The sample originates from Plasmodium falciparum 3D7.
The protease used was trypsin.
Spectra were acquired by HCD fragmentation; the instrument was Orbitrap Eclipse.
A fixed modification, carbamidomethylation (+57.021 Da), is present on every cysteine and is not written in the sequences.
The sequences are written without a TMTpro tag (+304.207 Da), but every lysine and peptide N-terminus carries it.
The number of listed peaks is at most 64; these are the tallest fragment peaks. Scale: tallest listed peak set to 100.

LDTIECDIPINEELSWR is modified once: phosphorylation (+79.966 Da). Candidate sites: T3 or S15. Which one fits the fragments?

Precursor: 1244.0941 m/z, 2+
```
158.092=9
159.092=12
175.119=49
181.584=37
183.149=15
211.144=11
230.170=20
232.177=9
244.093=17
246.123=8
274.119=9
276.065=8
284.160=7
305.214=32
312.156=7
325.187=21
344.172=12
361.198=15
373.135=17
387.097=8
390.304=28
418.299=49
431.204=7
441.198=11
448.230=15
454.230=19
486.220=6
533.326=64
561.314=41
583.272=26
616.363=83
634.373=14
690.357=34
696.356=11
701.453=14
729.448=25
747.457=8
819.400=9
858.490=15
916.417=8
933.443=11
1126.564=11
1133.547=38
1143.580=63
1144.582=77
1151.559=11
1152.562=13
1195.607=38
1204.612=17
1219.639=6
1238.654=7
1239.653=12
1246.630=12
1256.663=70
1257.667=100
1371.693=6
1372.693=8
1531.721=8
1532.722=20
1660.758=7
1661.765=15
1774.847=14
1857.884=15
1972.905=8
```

The site is T3: LDT(ph)IECDIPINEELSWR. T3 fits y4+ at 561.314, y9+ at 1143.580 and y10+ at 1256.663; the alternative, S15, fails to.

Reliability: near certain
Peak annotations: 158.092 (y1-NH3+), 159.092 (immonium W), 175.119 (y1+), 183.149 (internal IP-CO), 211.144 (internal IP), 244.093 (internal NE), 246.123 (internal SW-CO), 274.119 (internal SW), 276.065 (internal CD), 305.214 (whole tag), 325.187 (internal PIN), 344.172 (y2-NH3+), 361.198 (y2+), 373.135 (internal NEE), 390.304 (a1+), 418.299 (b1+), 431.204 (y3-NH3+), 448.230 (y3+), 454.230 (internal PINE), 486.220 (internal INEE), 533.326 (b2+), 561.314 (y4+), 583.272 (internal PINEE), 616.363 (b3-H3PO4+), 690.357 (y5+), 696.356 (internal PINEEL), 729.448 (b4-H3PO4+), 819.400 (y6+), 858.490 (b5-H3PO4+), 916.417 (y7-NH3+), 933.443 (y7+), 1133.547 (b7-H3PO4+), 1143.580 (y9+), 1144.582 (y9+ iso1), 1238.654 (y10-H2O+), 1246.630 (b8-H3PO4+), 1256.663 (y10+), 1257.667 (y10+ iso1), 1371.693 (y11+), 1372.693 (y11+ iso1), 1531.721 (y12+), 1660.758 (y13+)